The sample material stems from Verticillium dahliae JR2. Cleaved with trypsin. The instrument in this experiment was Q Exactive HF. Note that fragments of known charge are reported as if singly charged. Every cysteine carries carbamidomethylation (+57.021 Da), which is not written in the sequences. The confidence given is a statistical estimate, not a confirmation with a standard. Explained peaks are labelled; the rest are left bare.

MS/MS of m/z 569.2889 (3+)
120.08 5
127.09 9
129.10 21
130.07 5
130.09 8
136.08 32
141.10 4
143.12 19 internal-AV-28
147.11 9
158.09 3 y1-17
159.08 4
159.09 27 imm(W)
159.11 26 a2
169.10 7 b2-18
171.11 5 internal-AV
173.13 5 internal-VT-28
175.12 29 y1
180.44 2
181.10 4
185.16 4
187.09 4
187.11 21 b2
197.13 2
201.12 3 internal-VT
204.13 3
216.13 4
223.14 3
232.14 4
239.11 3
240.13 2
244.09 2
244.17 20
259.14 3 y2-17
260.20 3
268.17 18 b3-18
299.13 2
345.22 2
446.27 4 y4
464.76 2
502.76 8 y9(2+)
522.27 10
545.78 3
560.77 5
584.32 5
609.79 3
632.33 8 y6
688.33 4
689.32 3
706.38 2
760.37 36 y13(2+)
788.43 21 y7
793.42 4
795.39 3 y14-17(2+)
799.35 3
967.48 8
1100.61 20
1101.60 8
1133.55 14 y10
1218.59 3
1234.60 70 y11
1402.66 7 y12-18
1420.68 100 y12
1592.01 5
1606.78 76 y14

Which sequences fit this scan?
VSVWTETDRGEAVTR (0.99)

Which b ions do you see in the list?
b2.